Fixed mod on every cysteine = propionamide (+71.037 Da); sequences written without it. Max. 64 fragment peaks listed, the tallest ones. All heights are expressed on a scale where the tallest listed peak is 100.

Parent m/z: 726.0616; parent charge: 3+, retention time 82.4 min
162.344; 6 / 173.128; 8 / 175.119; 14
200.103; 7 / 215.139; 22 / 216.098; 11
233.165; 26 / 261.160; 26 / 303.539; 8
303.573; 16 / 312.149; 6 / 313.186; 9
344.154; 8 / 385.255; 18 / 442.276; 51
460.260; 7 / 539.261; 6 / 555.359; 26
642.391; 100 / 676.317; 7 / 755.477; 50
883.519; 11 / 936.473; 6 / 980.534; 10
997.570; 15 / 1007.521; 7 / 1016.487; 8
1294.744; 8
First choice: FLAQLSEFAATNQISLGPLR (0.99)
Formula: C99H158N26O29
Mass error: -2.7 ppm
Cleavages seen: 12 of 19
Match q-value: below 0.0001
Residues the ladder does not order: F1-L2, A3-Q4, L5-F8, A10-T11, P18-L19
Fragment annotation:
175.12: y1
200.10: internal AQ
216.10: internal TN
233.17: a2
261.16: b2
313.19: y6-NH3++
344.15: internal TNQ
385.26: y3
442.28: y4
460.26: b4
555.36: y5
642.39: y6
755.48: y7
883.52: y8
936.47: b8
980.53: y9-NH3
997.57: y9
1007.52: b9

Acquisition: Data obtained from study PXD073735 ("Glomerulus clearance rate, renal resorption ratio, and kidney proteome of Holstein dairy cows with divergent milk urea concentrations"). Source species: Bos taurus. Recorded for this sample: strain: German Holstein; material: kidney cortex and medulla; medium: total mixed ration, 15% crude protein. Proteolysis was carried out with trypsin. Data acquired on Q Exactive HF.